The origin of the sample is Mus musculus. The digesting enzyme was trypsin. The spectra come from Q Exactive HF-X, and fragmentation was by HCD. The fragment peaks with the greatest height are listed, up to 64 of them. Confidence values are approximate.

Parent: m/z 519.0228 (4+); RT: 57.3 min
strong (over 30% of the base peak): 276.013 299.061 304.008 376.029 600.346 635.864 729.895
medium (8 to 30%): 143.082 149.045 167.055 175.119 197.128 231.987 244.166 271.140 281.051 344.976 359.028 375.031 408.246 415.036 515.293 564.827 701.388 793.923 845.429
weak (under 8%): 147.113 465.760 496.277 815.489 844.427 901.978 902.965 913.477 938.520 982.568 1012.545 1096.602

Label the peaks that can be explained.
143.08 b2, 175.12 y1, 271.14 b3, 408.25 y6^2, 465.76 y7^2, 515.29 y8^2, 564.83 y9^2, 600.35 y10^2, 635.86 y11^2, 701.39 y12^2, 729.90 y13^2, 793.92 y15^2, 815.49 y6, 845.43 y16^2, 901.98 y17^2, 913.48 y7-NH3, 1012.55 y8-NH3

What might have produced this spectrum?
{"AAQLCGAGMAAVVDKIRENR": "99%"}

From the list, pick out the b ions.
b2 and b3.

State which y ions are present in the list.
y1, y6, y7, y8, y9, y10, y11, y12, y13, y15, y16 and y17.

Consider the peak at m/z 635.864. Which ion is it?
Peak m/z 635.864 -> y11^2: the last 11 residues (AAVVDKIRENR), charge 2+.

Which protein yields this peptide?
Hexokinase-2 (Hk2, O08528), residues 830 to 849.